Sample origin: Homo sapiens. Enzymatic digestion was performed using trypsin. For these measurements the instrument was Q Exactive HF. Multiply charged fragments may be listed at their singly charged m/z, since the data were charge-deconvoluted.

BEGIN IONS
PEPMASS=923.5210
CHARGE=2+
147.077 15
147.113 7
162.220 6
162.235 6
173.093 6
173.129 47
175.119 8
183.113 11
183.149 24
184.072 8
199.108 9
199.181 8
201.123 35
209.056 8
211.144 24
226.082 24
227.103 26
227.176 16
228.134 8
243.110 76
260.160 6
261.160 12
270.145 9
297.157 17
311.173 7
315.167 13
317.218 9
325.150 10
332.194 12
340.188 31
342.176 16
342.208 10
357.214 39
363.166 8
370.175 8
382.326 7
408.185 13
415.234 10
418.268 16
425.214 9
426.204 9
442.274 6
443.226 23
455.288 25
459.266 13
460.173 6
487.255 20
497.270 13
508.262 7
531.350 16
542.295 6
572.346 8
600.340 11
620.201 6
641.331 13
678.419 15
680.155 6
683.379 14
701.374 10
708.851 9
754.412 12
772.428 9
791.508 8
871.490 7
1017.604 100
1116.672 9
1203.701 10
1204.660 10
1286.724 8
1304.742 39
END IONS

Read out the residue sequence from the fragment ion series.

The neutral mass of the precursor (m/z 923.5210, 2+) is 1845.027 Da.

For the y series, read from the C-terminus and start from water plus a proton (19.018):
y1 147.113: +128.095 = K
y3 317.218: +170.105 = a gap, perhaps A + V, or G + L/I
y4 418.268: +101.050 = T
y5 531.350: +113.082 = L/I
y6 678.419: +147.069 = F
y7 791.508: +113.089 = L/I
y9 1017.604: +226.096 = a gap, perhaps E + P
y10 1116.672: +99.068 = V
y11 1203.701: +87.029 = S
y12 1304.742: +101.041 = T
The whole peptide (MH+) lies 541.29 above the last y ion, matching a stretch of undetermined residues

We read the b series from the N-terminus, starting from a proton (1.007):
b2 201.123: +200.116 = a gap, perhaps L/I + S, or T + V
b3 315.167: +114.044 = N
b4 443.226: +128.059 = Q
b5 542.295: +99.069 = V

What the steps support is <gap 200.116>NQVTSV<gap 226.096>LFLT<gap 170.105>K; they leave the rest open. L is written for L/I.

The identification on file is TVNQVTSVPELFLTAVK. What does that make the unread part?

200.116 = TV (calculated 200.116)
226.096 = PE (calculated 226.095)
170.105 = AV (calculated 170.106)
Whole peptide: calculated 1845.025 Da, measured 1845.027.

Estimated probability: 99%
Peak annotations: y9 (1017.604), a2 (173.129), y12 (1304.742), b2 (201.123), internal PEL (340.188), b4 (443.226), internal PELF (487.255), b3-H2O (297.157), internal VNQ (342.176), y5 (531.350), y4 (418.268), y6 (678.419), b3 (315.167), b2-H2O (183.113), internal PELFL (600.340), y11 (1203.701), a4 (415.234), b4-H2O (425.214), y3 (317.218), b4-NH3 (426.204), y10 (1116.672), y12-H2O (1286.724), y7 (791.508), y1 (147.113), b5 (542.295)